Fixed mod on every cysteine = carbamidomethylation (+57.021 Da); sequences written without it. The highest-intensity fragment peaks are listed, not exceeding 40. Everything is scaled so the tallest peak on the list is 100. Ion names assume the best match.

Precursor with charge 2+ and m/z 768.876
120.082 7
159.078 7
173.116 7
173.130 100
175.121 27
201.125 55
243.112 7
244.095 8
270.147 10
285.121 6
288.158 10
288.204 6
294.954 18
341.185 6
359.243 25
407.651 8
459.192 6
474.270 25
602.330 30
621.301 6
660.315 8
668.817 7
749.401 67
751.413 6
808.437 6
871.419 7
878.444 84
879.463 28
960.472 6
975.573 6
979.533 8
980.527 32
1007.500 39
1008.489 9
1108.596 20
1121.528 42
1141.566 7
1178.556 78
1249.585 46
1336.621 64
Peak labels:
ion	m/z
y1+ +R	175.12
y2+ +I	288.20
y3+ +A	359.24
y4+ +D	474.27
y5+ +Q	602.33
y6+ +F	749.40
y7+ +E	878.44
y8+ +E	1007.50
y9+ +N	1121.53
y10+ +G	1178.56
y11+ +A	1249.59
y12+ +S	1336.62
y12++	668.82
b2+ +SI	201.13
b3+ +S	288.16
b3-H2O+	270.15
b4-H2O+	341.19
a2+	173.13
internal SA	159.08
internal AGN	243.11
internal NE	244.10
immonium F	120.08
Top hit: SISAGNEEFQDAIR
How sure: 99%
Matched intensity: 79%; From protein: Centrosomal protein of 76 kDa (CEP76, Q8TAP6); Precursor neutral mass: 1535.737 Da; Order not fixed by the main ion series: S1-I2

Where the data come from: The sample is from Homo sapiens. The fragments were produced by HCD.